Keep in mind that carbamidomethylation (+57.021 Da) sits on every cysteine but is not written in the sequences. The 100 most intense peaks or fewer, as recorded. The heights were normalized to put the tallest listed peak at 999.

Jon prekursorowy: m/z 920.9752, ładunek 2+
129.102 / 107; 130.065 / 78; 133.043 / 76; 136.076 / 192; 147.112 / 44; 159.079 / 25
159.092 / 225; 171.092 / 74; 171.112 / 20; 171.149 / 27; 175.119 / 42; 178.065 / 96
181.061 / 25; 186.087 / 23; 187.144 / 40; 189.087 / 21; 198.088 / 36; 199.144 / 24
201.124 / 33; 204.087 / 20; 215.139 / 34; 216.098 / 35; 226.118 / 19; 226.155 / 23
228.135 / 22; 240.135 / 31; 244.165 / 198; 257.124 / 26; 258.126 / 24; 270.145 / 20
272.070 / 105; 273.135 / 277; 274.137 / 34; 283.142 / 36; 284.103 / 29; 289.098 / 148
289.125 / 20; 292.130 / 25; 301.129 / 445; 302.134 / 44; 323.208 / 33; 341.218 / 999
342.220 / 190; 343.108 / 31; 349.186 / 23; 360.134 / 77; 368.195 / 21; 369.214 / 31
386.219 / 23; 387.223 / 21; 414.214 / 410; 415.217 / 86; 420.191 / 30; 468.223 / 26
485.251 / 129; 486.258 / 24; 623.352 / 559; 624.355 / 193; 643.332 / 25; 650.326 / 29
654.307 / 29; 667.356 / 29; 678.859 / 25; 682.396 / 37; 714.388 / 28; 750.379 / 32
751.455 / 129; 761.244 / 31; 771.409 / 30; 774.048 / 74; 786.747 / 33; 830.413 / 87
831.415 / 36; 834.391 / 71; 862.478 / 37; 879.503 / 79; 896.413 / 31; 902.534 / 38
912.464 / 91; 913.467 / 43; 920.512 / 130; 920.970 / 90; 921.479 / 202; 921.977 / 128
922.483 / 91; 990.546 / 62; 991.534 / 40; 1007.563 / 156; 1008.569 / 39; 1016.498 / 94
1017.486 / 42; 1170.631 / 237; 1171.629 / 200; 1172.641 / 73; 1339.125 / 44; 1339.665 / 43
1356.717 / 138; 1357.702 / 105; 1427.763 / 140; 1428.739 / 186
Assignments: 147.112 = y1; 244.165 = y2; 341.218 = y3; 623.352 = y6; 751.455 = y7; 879.503 = y8; 1007.563 = y9; 1170.631 = y10; 1356.717 = y11; 678.859 = y11^2; 1427.763 = y12; 714.388 = y12^2; 834.391 = b7; 129.102 = y1-H2O; 226.155 = y2-H2O; 323.208 = y3-H2O; 862.478 = y8-NH3; 990.546 = y9-NH3; 1339.665 = y11-NH3; 912.464 = p-NH3^2; 920.970 = p^2; 186.087 = internal GQ; 226.118 = internal QP; 257.124 = internal QQ; 258.126 = internal AW; 283.142 = internal PGQ; 292.130 = internal YQ; 420.191 = internal YQQ; 136.076 = imm. Y; 159.092 = imm. W; 342.220 = y3 M+1; 624.355 = y6 M+1; 1008.569 = y9 M+1; 1171.629 = y10 M+1; 1172.641 = y10 M+2
Plausible peptides:
* GNELAWYQQKPGQPPK: near certain
Mods: none; Formula: C84H125N23O24; Calculated monoisotopic mass: 1839.9268 Da; Error: +4.9 ppm; Cleavages seen: 10 of 15; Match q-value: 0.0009; Precursor neutral mass: 1839.936 Da; Cleavage: one end was not made by the enzyme; Order not shown by the fragments: G1-L4, P11-Q13

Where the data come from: The sample was taken from Homo sapiens. Enzyme used for proteolysis: trypsin. Note that the data were acquired on Q Exactive with HCD fragmentation.